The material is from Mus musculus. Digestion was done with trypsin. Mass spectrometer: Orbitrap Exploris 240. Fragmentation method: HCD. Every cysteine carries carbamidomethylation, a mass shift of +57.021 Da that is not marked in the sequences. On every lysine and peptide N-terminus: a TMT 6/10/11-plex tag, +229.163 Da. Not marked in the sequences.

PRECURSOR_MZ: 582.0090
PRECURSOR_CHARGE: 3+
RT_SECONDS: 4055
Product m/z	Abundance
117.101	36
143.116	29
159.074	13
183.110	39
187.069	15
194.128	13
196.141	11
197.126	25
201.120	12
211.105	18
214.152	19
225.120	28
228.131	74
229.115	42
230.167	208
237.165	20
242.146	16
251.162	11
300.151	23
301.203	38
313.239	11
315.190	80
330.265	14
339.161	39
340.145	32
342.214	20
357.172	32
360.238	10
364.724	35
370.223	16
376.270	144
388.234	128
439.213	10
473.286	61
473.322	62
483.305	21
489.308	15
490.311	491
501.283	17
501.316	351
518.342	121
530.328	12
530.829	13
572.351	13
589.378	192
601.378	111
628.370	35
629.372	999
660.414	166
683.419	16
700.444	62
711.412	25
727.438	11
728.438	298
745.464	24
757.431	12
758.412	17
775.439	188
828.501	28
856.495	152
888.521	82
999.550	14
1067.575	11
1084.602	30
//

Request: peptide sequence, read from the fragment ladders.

A neutral mass of 1743.005 Da follows from the precursor at m/z 582.0090 with charge 3+.

y series, read from the C-terminus, starting from water plus a proton (19.018):
y1 376.270: +357.252 = K(+229.16)
y2 490.311: +114.041 = N
y3 589.378: +99.067 = V
y4 660.414: +71.036 = A
y5 775.439: +115.025 = D
y6 888.521: +113.082 = L/I
How far from the last y ion to MH+? 855.49 = a gap (residues unknown)

b ions: N-terminus first, starting mass one proton (1.007):
b1 301.203: +300.196 = A with the terminal +229.16
b2 388.234: +87.031 = S
b3 501.316: +113.082 = L/I
b4 629.372: +128.056 = Q
b5 728.438: +99.066 = V
b6 856.495: +128.057 = Q
b8 1084.602: +228.107 = a gap that could be D + L/I, or E + V, or M + P

Record: peptide ASLQVQLDAVNK, matched; mass 1743.030 Da, calculated. Telling L from I takes more than these masses.

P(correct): 0.99
Annotated peaks: 629.372 b4 | 490.311 y2 | 501.316 b3 | 728.438 b5 | 230.167 tag ion | 589.378 y3 | 775.439 y5 | 660.414 y4 | 856.495 b6 | 376.270 y1 | 388.234 b2 | 601.378 a4 | 888.521 y6 | 228.131 int QV | 700.444 a5 | 473.322 a3 | 473.286 y2-NH3 | 229.115 int LD | 183.110 int SL-H2O | 301.203 b1 | 357.172 int QLD | 1084.602 b8 | 828.501 a6 | 711.412 b5-NH3 | 300.151 int LDA | 483.305 b3-H2O | 214.152 int LQ-CO | 758.412 y5-NH3 | 242.146 int LQ | 370.223 b2-H2O | 187.069 int DA | 999.550 y7-NH3 | 572.351 y3-NH3 | 159.074 int DA-CO | 757.431 y5-H2O | 201.120 int SL | 1067.575 b8-NH3 | 360.238 a2